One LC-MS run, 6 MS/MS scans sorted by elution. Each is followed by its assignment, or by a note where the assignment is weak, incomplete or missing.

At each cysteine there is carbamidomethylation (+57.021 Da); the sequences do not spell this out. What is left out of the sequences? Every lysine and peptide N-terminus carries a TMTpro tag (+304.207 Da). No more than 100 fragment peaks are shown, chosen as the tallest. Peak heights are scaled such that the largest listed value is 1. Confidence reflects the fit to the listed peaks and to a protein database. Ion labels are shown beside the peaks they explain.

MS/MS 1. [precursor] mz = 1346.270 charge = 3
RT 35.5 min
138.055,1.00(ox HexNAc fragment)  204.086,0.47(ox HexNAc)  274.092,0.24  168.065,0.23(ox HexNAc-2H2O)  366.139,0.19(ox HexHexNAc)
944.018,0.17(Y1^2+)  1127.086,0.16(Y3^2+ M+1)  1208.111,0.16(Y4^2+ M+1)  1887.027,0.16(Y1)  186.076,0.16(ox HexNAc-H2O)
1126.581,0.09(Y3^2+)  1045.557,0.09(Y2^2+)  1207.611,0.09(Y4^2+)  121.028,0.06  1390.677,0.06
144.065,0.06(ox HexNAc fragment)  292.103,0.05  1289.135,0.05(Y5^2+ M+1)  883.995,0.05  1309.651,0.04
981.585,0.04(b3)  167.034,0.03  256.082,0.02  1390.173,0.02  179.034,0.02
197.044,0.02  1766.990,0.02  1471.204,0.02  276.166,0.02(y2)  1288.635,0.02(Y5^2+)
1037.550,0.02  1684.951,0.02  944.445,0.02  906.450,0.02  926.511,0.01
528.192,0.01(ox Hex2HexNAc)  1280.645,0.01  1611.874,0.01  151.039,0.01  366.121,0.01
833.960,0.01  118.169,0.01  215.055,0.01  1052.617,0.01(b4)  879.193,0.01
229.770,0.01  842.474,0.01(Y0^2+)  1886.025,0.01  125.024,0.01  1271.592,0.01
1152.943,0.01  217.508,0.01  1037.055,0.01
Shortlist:
  KEDALNETR carrying about 2353 Da of N-glycan of unsettled composition | 90%

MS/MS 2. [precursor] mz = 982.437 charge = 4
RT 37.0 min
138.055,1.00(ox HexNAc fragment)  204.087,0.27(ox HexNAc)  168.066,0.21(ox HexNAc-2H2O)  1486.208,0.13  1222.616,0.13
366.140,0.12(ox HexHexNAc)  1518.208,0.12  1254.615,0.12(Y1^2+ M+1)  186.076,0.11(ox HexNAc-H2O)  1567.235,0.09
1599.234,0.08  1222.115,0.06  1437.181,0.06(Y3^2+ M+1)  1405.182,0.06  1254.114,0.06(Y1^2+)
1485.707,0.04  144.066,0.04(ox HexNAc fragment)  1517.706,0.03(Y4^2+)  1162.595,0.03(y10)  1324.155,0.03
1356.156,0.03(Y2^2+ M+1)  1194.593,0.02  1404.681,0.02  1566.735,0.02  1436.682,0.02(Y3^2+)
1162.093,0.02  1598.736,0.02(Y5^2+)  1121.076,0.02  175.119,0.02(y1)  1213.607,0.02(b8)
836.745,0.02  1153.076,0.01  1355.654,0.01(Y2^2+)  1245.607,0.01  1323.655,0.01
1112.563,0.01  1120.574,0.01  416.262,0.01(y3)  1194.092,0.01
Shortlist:
  RGTFTDCALAN(+1622.58)M(+15.99)TEQIR | 90%

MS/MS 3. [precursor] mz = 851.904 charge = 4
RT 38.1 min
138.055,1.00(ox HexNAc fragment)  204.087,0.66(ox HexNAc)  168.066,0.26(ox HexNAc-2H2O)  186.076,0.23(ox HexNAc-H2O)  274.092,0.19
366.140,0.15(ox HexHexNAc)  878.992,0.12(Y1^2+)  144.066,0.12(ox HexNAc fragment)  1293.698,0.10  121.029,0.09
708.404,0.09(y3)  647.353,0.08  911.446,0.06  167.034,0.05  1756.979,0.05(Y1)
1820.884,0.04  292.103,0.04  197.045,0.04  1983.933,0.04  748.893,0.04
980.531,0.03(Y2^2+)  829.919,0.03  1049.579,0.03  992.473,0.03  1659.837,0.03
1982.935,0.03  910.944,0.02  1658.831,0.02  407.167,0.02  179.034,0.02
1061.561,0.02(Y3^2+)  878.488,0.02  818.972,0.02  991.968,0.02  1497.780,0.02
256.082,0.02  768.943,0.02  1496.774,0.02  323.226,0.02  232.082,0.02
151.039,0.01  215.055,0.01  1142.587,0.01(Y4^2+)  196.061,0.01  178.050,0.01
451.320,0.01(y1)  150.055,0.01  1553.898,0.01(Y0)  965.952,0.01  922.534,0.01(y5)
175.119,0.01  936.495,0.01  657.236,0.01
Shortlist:
  GGNVTLPCK with an N-glycan of about 1851 Da, composition not settled | 90%

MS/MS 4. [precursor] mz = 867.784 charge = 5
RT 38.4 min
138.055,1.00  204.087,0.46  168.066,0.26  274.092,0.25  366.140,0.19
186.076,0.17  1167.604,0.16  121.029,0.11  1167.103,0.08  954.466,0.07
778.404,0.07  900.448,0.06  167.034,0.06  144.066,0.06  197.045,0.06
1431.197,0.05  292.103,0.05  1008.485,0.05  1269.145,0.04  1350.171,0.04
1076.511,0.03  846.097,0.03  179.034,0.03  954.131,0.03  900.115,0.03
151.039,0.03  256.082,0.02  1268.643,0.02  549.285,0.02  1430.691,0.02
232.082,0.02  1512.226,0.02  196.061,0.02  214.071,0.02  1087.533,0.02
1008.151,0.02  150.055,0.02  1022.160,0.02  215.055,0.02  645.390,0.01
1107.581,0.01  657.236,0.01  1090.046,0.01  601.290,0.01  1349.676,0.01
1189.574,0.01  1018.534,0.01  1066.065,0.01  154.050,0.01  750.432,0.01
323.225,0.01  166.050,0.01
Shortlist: unknown

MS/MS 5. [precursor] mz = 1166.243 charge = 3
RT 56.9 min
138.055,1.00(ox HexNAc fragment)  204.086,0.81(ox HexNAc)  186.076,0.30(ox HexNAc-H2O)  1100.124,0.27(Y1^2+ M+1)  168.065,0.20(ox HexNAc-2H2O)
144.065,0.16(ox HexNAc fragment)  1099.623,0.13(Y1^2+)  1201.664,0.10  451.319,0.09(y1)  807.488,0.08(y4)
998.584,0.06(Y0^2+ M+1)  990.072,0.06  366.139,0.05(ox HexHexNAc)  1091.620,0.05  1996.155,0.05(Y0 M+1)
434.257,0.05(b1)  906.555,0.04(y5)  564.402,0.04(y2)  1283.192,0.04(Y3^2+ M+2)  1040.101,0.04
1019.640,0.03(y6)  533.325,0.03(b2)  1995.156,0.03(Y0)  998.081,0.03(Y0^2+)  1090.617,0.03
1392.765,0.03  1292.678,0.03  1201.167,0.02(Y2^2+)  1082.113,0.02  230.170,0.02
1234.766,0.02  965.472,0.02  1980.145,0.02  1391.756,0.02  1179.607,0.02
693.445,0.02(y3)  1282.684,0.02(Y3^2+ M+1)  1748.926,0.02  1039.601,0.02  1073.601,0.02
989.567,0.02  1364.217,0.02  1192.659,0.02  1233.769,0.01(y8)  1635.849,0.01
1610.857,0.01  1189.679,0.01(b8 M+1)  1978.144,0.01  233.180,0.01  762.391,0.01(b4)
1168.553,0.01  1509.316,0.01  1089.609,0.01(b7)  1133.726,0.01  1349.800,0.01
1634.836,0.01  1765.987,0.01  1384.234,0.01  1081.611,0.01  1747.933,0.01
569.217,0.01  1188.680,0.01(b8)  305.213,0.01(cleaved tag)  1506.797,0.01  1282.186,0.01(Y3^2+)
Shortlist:
  EVN(+1501.56)DTLLVNELK | 90%

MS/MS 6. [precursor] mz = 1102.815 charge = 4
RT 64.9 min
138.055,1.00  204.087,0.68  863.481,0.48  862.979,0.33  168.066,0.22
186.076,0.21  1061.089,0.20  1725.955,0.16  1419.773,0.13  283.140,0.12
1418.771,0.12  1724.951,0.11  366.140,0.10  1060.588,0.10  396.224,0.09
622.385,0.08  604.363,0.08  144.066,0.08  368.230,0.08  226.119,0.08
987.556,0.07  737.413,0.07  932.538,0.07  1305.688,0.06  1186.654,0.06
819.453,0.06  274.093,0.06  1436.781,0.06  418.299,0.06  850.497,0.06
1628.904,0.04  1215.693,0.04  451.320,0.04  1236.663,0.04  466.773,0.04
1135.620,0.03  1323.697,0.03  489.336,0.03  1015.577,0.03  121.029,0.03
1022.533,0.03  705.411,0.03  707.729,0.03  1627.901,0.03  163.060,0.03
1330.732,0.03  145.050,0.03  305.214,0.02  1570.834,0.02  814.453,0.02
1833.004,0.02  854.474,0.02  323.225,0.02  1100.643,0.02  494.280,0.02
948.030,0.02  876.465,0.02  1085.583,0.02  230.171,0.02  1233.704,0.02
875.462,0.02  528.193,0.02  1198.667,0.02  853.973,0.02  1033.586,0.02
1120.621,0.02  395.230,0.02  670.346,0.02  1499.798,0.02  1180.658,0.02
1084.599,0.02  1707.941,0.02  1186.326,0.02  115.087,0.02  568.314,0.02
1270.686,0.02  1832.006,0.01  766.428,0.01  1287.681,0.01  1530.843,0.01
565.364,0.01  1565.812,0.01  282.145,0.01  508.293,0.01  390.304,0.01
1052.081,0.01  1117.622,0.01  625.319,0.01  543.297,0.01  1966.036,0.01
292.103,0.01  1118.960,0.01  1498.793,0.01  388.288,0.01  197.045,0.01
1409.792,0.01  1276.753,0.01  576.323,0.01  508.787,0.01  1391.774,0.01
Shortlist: unknown

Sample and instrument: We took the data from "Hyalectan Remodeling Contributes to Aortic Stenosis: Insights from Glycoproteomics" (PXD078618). Biological source: Homo sapiens. Guanidine HCl extracts of valve leaflets; reduction, alkylation, trypsin/LysC digestion, C18 cleanup, TMTpro 16plex labelling, HILIC-Z glycopeptide enrichment into 16 fractions; nanoLC C18 on Orbitrap Ascend with HCD-alt-EThcD. Sample details: material: aortic valve leaflet; extract: guanidine HCl extract, glycopeptide enriched (HILIC-Z); multiplexed groups: control valve, noncalcified and calcified regions of diseased valve, pooled reference. Cleaved with trypsin. The instrument was Orbitrap Ascend, and the fragmentation method was HCD.